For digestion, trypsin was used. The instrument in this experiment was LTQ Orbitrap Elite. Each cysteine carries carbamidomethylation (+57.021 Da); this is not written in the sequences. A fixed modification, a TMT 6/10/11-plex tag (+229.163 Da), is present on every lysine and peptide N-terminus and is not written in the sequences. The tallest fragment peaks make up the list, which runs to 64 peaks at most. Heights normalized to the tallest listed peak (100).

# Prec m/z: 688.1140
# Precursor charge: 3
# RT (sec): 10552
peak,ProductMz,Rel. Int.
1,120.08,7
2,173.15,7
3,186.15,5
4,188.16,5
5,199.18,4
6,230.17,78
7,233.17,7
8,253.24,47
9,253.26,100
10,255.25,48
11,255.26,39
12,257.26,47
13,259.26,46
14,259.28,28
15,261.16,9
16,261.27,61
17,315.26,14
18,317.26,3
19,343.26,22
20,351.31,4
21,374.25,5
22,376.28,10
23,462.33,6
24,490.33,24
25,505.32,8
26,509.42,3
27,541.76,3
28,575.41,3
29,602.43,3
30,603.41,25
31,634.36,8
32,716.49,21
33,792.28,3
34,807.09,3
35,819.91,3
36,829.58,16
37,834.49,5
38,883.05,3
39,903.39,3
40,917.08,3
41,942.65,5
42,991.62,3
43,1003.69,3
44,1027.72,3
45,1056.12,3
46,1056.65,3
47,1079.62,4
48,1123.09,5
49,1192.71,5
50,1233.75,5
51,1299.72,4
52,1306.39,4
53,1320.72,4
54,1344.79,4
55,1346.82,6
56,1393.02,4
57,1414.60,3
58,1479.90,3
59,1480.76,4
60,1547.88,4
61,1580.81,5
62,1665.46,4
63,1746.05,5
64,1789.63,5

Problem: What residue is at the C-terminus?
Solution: Lysine (K).

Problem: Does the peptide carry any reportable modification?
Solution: No modifications to list.

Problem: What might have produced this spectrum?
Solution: LFLLLLEKEEK [very strong, 99%]

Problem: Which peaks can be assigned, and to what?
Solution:
120.08: F immonium
230.17: cleaved tag
315.26: a1
343.26: b1
374.25: internal FLL
376.28: y1
462.33: a2
490.33: b2
505.32: y2
575.41: a3
603.41: b3
634.36: y3
716.49: b4
829.58: b5
991.62: y4
1233.75: y6

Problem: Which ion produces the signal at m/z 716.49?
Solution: At m/z 716.49: b4, corresponding to the first 4 residues (LFLL), charge 1+.